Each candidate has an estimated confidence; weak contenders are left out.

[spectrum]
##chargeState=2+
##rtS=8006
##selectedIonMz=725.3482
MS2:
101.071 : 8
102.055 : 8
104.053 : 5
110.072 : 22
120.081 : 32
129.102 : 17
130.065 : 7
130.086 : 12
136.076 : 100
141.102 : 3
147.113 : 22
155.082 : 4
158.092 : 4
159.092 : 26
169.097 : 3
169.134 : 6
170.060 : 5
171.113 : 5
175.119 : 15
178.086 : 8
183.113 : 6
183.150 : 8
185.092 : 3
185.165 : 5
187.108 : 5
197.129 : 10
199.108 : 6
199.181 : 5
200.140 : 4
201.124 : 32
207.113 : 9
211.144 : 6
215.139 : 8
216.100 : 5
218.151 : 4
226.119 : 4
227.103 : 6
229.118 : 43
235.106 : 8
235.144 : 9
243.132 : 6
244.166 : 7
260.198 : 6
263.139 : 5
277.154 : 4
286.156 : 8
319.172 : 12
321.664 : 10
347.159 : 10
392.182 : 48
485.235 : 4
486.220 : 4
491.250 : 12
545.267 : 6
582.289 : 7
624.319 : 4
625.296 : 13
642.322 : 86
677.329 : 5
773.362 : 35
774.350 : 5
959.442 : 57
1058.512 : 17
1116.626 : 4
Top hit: DLYVWMPPESGR, 0.99
Modifications: none | Formula: C66H96N16O19S | Precursor error: +4.1 ppm | Backbone bonds with an ion: 8 of 11 | From protein: Gelsolin-like protein 1 (gsnl-1, Q21253) | Location: 171-182 | Protein's organism: Caenorhabditis elegans | Observed mass: 1448.682 Da | Order not fixed by the main ion series: D1-L2, P8-E9, S10-G11
Annotated peaks: 136.08 -> imm Y, 642.32 -> y(6), 959.44 -> y(8), 392.18 -> b(3), 229.12 -> b(2), 773.36 -> y(7), 201.12 -> a(2), 159.09 -> imm W, 1058.51 -> y(9), 175.12 -> y(1), 625.30 -> y(6)-NH3, 319.17 -> y(3), 491.25 -> b(4), 321.66 -> y(6)^2, 235.14 -> internal YV-CO, 102.06 -> imm E, 286.16 -> internal VW, 545.27 -> y(5), 199.11 -> internal PE-CO, 227.10 -> internal PE, 263.14 -> internal YV, 677.33 -> b(5), 104.05 -> imm M, 277.15 -> internal LY, 158.09 -> y(1)-NH3

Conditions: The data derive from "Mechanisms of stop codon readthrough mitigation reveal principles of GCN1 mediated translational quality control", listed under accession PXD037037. Species in the dataset: Caenorhabditis elegans and Homo sapiens. Peptides were produced with trypsin as the protease. MS instrument: Q Exactive HF | fragmentation: HCD.